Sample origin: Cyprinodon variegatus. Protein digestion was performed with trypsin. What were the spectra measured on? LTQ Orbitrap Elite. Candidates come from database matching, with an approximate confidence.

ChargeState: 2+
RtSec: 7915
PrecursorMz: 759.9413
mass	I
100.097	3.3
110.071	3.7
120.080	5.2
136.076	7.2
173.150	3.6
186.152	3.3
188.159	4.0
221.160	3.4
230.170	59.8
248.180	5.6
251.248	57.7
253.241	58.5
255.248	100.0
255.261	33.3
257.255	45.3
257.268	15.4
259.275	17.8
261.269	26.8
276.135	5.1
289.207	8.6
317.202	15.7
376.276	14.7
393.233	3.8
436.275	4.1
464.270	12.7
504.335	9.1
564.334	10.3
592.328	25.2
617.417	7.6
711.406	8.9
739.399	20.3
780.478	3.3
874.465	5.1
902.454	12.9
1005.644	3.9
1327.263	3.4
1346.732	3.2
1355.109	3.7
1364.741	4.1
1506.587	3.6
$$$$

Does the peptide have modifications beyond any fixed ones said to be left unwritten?
Yes, it bears a TMT 6/10/11-plex tag on the N-terminus and a TMT 6/10/11-plex tag on K8.

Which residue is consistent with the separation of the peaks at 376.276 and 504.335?
A residue mass of 128.059, that of glutamine (Q), matches the observed gap of 128.059.

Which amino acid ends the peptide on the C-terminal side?
K (lysine).

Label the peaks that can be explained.
120.080	Imm-F
136.076	Imm-Y
230.170	intact tag
289.207	a_1
317.202	b_1
376.276	y_1
436.275	a_2
464.270	b_2
504.335	y_2
564.334	a_3
592.328	b_3
617.417	y_3
711.406	a_4
739.399	b_4
780.478	y_4
874.465	a_5
902.454	b_5

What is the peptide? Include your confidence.
  [TMT6plex]-SFQFYLQK[TMT6plex], probability 0.99

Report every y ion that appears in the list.
y1, y2, y3 and y4.

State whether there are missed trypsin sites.
None present.